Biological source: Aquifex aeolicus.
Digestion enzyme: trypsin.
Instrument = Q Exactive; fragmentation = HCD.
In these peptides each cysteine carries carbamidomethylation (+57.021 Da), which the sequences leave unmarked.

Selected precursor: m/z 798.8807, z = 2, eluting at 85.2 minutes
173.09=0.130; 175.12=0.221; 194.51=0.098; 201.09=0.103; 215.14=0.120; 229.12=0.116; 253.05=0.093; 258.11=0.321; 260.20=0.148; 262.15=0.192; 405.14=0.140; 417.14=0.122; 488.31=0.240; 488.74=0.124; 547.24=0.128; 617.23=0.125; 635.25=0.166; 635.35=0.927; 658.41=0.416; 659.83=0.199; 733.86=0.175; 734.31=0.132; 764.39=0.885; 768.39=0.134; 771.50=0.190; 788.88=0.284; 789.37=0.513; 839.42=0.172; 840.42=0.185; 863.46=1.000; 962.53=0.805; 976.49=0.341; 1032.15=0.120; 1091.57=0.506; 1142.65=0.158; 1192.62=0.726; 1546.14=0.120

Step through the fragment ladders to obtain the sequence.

The precursor ion (m/z 798.8807, charge 2+) has a neutral mass of 1595.747 Da.

y series | from C-terminus | start H2O + H+ (19.018):
y1 175.12: +156.10 = R
y2 262.15: +87.03 = S
y ion 635.35: +373.20 = a gap, left open
y ion 764.39: +129.04 = E
y ion 863.46: +99.07 = V
y ion 962.53: +99.07 = V
y ion 1091.57: +129.04 = E
y ion 1192.62: +101.05 = T
MH+ exceeds the last y ion by 404.13, corresponding to a gap, left open

b series (read from the N-terminus; start 1.007, a proton):
b2 201.09: +200.08 = a mass that would fit A + E
b3 258.11: +57.02 = G
b4 405.14: +147.03 = M(+15.99)
b ion 734.31: +329.17 = a gap, left open

Putting the steps together: <200.08>GM(+15.99)TEVVE<373.20>SR. This is not a full sequence.

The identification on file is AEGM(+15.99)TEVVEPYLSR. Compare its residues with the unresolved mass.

- AE: calculated 200.080, observed 200.08
- PYL: calculated 373.200, observed 373.20
Peptide mass: 1595.750 Da (calculated).

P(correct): 99%
Explained peaks: 173.09 = a2, 175.12 = y1, 201.09 = b2, 229.12 = int. EV, 258.11 = b3, 262.15 = y2, 405.14 = b4, 617.23 = b6-H2O, 635.35 = y5, 734.31 = b7, 764.39 = y6, 863.46 = y7, 962.53 = y8, 1091.57 = y9, 1192.62 = y10